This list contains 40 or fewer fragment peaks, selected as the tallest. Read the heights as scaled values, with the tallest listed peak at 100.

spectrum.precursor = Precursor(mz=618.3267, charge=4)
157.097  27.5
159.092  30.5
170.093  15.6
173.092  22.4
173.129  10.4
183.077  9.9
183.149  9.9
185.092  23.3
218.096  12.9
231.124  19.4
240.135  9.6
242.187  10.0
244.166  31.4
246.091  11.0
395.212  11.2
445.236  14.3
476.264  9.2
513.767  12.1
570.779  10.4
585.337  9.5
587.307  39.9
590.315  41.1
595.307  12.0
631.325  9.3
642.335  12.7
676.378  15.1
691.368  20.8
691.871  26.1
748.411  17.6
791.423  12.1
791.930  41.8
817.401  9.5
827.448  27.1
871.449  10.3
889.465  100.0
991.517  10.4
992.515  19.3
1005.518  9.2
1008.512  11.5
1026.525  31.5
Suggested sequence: IKNMGSWASLVQ[Deamidated]KHPTTPSSTAK
Reliability: fairly high
Mods: deamidation on Q12; Formula: C108H176N30O34S; Monoisotopic mass: 2469.2686 Da; Precursor mass error: +3.7 ppm; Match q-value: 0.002
Ions assigned:
157.097  27.5 <int PS-CO>
159.092  30.5 <immonium W>
170.093  15.6 <?>
173.092  22.4 <int TA>
173.129  10.4 <?>
183.077  9.9 <?>
183.149  9.9 <?>
185.092  23.3 <int PS>
218.096  12.9 <int NM-CO>
231.124  19.4 <?>
240.135  9.6 <?>
242.187  10.0 <b2+>
244.166  31.4 <?>
246.091  11.0 <int NM>
395.212  11.2 <?>
445.236  14.3 <y9++>
476.264  9.2 <?>
513.767  12.1 <y10++>
570.779  10.4 <?>
585.337  9.5 <?>
587.307  39.9 <?>
590.315  41.1 <y6+>
595.307  12.0 <?>
631.325  9.3 <b6+>
642.335  12.7 <y12++>
676.378  15.1 <?>
691.368  20.8 <y7+>
691.871  26.1 <y13++>
748.411  17.6 <y14++>
791.423  12.1 <b14++>
791.930  41.8 <y15++>
817.401  9.5 <b7+>
827.448  27.1 <y16++>
871.449  10.3 <y9-H2O+>
889.465  100.0 <y9+>
991.517  10.4 <?>
992.515  19.3 <y19++>
1005.518  9.2 <?>
1008.512  11.5 <y10-H2O+>
1026.525  31.5 <y10+>

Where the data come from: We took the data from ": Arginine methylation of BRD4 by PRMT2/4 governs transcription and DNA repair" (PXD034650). Source organism: Homo sapiens. Conditions of this sample: strain: HEK293T; material: Myc-BRD4 immunoprecipitate gel band; genotype: overexpression of Myc-BRD4. Proteolysis was carried out with trypsin. The instrument in this experiment was Orbitrap Fusion Lumos; ions were fragmented by HCD.